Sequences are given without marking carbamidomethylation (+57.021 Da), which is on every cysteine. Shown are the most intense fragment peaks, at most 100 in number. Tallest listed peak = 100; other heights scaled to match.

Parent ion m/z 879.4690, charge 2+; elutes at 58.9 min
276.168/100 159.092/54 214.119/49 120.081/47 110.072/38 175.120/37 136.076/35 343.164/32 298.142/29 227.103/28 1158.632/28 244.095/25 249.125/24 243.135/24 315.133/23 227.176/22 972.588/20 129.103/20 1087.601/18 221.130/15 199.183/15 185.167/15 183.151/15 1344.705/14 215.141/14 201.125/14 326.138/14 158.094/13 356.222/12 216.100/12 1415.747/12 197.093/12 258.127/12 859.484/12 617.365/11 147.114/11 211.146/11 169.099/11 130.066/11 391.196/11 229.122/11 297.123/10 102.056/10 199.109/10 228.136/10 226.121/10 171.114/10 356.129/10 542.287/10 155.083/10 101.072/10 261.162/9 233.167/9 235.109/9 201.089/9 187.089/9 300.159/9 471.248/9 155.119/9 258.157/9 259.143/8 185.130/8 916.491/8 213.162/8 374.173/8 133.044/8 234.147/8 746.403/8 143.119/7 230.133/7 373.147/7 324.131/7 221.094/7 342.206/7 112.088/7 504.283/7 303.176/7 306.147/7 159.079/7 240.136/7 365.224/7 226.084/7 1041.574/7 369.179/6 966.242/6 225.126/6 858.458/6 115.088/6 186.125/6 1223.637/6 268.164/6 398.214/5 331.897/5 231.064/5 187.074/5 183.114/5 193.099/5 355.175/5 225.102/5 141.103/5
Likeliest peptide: VNEAWADLLELIDTR [99%]
Modifications: none
Molecular formula: C78H124N20O26
Mass error: +13.6 ppm
Matched intensity: 41%
Cleavages seen: 13 of 14
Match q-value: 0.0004
Peaks accounted for:
  102.056 Imm-E
  112.088 Imm-R-NH3
  158.094 y1-NH3
  159.092 Imm-W
  175.120 y1
  186.125 a2
  197.093 b2-NH3
  214.119 b2
  258.157 y2-H2O
  259.143 y2-NH3
  276.168 y2
  297.123 NEA-H2O internal
  300.159 ADL internal
  315.133 NEA internal
  326.138 b3-NH3
  342.206 DLL internal
  343.164 b3
  356.222 LLE internal
  374.173 y3-NH3
  391.196 y3
  471.248 DLLE internal
  504.283 y4
  617.365 y5
  746.403 y6
  859.484 y7
  972.588 y8
  1087.601 y9
  1158.632 y10
  1344.705 y11
  1415.747 y12

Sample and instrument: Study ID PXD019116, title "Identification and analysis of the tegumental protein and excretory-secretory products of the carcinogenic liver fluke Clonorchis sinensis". The study covers Rattus norvegicus and Clonorchis sinensis. Conditions of this sample: time: adult stage. Protein cleavage by trypsin. Measured on LTQ Orbitrap Elite.